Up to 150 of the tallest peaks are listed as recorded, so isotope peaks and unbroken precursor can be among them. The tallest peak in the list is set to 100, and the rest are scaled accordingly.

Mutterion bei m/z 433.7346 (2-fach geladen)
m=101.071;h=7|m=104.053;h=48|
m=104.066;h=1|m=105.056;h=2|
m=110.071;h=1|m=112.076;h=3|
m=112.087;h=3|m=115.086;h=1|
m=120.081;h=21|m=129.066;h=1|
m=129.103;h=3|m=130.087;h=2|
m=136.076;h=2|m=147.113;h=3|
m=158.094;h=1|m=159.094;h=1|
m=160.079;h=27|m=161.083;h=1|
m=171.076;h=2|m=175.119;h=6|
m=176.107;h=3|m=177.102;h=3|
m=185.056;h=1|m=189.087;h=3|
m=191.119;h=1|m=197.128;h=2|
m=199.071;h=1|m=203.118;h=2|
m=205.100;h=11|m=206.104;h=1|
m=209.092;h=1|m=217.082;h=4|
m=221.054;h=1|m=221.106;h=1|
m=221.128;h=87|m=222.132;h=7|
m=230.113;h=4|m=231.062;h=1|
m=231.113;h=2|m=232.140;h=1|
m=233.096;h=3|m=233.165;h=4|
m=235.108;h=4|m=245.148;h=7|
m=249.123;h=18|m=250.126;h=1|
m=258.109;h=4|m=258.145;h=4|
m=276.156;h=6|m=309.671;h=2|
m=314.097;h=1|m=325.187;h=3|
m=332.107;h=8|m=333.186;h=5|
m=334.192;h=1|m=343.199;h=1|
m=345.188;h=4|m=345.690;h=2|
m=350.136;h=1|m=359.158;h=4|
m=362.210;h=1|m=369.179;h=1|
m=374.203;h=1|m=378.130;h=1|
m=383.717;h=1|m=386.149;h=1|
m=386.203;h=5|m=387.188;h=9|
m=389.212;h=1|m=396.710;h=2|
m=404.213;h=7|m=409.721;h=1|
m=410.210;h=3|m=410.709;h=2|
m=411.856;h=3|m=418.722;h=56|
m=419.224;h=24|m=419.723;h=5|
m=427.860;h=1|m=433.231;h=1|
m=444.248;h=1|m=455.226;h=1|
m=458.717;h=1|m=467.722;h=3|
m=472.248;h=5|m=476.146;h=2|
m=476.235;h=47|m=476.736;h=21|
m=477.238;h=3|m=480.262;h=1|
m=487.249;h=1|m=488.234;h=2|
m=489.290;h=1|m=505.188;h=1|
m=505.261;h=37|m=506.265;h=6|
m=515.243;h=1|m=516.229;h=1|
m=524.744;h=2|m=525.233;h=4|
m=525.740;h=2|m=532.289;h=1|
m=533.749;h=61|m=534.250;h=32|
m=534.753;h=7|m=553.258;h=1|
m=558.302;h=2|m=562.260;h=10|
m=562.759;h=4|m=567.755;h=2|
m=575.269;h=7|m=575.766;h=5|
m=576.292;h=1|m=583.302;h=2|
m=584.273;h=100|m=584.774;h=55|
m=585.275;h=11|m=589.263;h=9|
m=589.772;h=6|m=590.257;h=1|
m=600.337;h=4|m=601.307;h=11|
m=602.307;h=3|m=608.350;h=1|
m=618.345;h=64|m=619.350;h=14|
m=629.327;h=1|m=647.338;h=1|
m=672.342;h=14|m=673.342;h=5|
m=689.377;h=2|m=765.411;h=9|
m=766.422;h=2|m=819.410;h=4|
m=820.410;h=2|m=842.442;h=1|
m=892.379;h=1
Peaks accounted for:
ion	m/z
y1 +K	147.113
y2 +E	276.156
y3 +Q	404.213
y4 +T	505.261
y5 +I	618.345
y6 +F	765.411
b2 +TF	249.123
b3 +I	362.210
y1-H2O	129.103
y1-NH3	130.087
y2-H2O	258.145
y3-H2O	386.203
y3-NH3	387.188
y4-H2O	487.249
y4-NH3	488.234
y5-H2O	600.337
y6-H2O++	374.203
b2-H2O	231.113
a2	221.128
ITQ-H2O internal	325.187
ITQ internal	343.199
TQE internal	359.158
imm(Q)	101.071
imm(F)	120.081
a2 isotope	222.132
b2 isotope	250.126
y4 isotope	506.265
y5 isotope	619.350
Candidate: TFITQEK
Conf.: very high, 99%
Alternative assignments: -
Chemical formula: C39H63N9O13
Calculated mass: 865.4545 Da
Protein: Glutamine amidotransferase class-II (Amuc_0458, B2UNI4)
Organism: Akkermansia muciniphila
Precursor neutral mass: 865.455 Da
Order not shown by the fragments: none

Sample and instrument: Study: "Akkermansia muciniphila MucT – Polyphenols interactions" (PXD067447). Organism: Akkermansia muciniphila ATCC BAA-835. Conditions of this sample: strain: MucT (ATCC BAA-835); material: cells; medium: basal medium; treatment: vehicle control; time: 21 h. Cleaved with trypsin. Spectra from Orbitrap Exploris 480, fragmentation method HCD.